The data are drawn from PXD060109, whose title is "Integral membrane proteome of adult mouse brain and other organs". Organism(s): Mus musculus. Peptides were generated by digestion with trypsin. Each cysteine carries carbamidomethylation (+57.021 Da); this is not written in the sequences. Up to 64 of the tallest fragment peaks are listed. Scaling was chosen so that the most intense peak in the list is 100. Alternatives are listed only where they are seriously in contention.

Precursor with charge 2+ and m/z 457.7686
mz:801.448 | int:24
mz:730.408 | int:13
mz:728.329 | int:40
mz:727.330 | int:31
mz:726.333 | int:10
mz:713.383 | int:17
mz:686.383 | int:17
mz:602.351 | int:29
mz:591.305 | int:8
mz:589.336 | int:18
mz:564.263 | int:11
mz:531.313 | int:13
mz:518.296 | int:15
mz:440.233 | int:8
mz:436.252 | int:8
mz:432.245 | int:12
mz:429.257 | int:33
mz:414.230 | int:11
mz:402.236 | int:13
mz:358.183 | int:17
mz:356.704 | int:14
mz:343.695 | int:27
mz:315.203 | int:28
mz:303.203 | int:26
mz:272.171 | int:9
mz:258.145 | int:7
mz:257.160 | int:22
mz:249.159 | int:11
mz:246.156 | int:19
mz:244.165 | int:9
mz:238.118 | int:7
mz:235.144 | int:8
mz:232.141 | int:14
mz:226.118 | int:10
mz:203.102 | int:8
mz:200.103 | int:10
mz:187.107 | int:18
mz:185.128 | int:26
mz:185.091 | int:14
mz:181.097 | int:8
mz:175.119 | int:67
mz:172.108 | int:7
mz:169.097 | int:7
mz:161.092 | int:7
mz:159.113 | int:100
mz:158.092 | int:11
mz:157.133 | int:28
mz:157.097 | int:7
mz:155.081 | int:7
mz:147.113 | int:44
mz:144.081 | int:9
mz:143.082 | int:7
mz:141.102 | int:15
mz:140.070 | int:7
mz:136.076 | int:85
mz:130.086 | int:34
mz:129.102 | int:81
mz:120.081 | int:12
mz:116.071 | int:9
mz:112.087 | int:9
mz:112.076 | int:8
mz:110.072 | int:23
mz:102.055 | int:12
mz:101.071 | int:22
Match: IAQAVEK[Formyl]K
Conf.: high
Mods: formylation on K7
Theoretical neutral mass: 913.5233 Da
Intensity explained: 32%
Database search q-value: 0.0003
From protein: Beta-enolase (Eno3, P21550)
Protein positions: 328-335
Organism: Mus musculus
Peaks accounted for: Imm-Q (101.071); Imm-E (102.055); y1-H2O (129.102); y1-NH3 (130.086); y1 (147.113); a2 (157.133); b2 (185.128); y2 (303.203); y6-H2O^2 (356.704); y3-H2O (414.230); y3 (432.245); y4 (531.313); y5 (602.351); y6-NH3 (713.383); y6 (730.408); y7 (801.448)